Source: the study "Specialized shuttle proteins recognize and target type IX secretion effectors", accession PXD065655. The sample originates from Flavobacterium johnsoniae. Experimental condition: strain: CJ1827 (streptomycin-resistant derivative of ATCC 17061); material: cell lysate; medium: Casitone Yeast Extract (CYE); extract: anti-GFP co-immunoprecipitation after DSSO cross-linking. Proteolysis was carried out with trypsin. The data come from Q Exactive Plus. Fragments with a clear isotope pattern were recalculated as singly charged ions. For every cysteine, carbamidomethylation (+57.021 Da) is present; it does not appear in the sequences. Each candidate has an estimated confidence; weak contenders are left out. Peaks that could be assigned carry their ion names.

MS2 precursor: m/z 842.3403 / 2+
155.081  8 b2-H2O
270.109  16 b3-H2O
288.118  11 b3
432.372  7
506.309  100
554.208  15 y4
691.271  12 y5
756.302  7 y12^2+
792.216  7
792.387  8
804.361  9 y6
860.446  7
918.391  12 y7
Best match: ATDADYENLHSCCK
ID confidence: 0.90
Alternative assignments: nothing close
Modifications: only the fixed ones
Molecular formula: C67H102N20O27S2
Calculated mass: 1682.6665 Da
Mass error: -0.3 ppm
Bond coverage: 6 of 13
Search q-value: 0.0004
Organism: Flavobacterium johnsoniae
Precursor neutral mass: 1682.666 Da
Order not fixed by the main ion series: A1-T2, A4-E7, S11-K14